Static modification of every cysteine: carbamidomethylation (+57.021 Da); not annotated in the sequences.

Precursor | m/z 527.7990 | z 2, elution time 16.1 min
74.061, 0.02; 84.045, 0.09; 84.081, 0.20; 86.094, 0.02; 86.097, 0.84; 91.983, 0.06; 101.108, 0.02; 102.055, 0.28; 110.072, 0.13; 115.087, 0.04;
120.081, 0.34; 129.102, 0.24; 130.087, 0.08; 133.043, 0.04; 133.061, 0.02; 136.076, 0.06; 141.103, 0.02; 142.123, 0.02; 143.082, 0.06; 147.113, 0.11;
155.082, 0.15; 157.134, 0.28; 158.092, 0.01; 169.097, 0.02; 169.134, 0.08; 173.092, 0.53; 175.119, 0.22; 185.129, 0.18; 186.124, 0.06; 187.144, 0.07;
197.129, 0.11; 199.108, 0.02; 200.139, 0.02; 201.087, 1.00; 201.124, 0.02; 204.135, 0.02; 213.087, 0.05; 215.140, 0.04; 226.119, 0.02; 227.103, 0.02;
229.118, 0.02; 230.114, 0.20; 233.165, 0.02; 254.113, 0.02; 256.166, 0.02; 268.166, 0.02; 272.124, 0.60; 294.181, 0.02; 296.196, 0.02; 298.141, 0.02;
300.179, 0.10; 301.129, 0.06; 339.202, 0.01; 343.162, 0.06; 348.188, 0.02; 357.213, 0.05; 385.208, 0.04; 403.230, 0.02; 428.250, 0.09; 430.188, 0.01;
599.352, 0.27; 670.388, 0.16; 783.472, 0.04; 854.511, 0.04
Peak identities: {"84.045": "imm E-H2O", "86.097": "imm L/I", "102.055": "imm E", "141.103": "AP-CO internal", "157.134": "AI-CO internal", "158.092": "y1-NH3", "169.097": "AP internal", "169.134": "PV-CO internal", "173.092": "a2", "175.119": "y1", "185.129": "AI internal", "197.129": "PV internal", "201.087": "b2", "201.124": "VE-CO internal", "229.118": "VE internal", "254.113": "b3-H2O", "256.166": "AIA internal", "268.166": "APV internal", "272.124": "b3", "296.196": "PVV internal", "300.179": "y5(2+)", "357.213": "a4", "385.208": "b4", "403.230": "y3", "599.352": "y5", "670.388": "y6", "783.472": "y7", "854.511": "y8"}
Proposed sequence: AEAIAPVVER 0.99
Chemical formula: C46H79N13O15 | Calculated monoisotopic mass: 1053.5819 Da | Precursor error: +1.5 ppm | Intensity explained: 68% | Bonds covered: 6 of 9 | Protein: Proline--tRNA ligase (proS, A0A191W2A3) | Protein positions: 236-245 | Species: Vibrio anguillarum | Precursor neutral mass: 1053.583 Da

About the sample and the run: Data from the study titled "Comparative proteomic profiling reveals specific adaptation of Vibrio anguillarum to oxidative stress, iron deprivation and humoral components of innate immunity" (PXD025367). The material is from Vibrio anguillarum. Digestion was done with trypsin. Mass spectrometer Q Exactive, fragmentation HCD.